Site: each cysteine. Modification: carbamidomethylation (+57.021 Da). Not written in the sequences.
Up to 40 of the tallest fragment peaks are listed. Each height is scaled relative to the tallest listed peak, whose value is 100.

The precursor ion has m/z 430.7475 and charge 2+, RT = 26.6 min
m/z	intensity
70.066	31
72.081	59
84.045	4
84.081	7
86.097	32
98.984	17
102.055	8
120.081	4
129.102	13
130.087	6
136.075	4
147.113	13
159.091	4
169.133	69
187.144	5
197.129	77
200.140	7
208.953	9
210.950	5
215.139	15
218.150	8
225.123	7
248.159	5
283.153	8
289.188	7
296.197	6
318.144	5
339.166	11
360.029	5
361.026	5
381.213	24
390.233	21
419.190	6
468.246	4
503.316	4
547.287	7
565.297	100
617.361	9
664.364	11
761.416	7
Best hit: VPVPGYTK (confidence 99%)
Mods: none; Precursor error: +0.1 ppm; Explained intensity: 71%; Cleavages seen: 6 of 7; Neutral mass: 859.480 Da
Peak assignments:
70.066	31	P immonium
72.081	59	V immonium
84.045	4	?
84.081	7	K-NH3 immonium
86.097	32	?
98.984	17	?
102.055	8	?
120.081	4	?
129.102	13	y1-H2O
130.087	6	y1-NH3
136.075	4	Y immonium
147.113	13	y1
159.091	4	?
169.133	69	a2
187.144	5	?
197.129	77	b2
200.140	7	?
208.953	9	?
210.950	5	?
215.139	15	?
218.150	8	?
225.123	7	?
248.159	5	y2
283.153	8	y5^2
289.188	7	?
296.197	6	b3
318.144	5	PGY internal
339.166	11	?
360.029	5	?
361.026	5	?
381.213	24	y7^2
390.233	21	?
419.190	6	PGYT internal
468.246	4	y4
503.316	4	?
547.287	7	y5-H2O
565.297	100	y5
617.361	9	?
664.364	11	y6
761.416	7	y7

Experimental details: Protease: trypsin. Acquisition instrument: Q Exactive HF.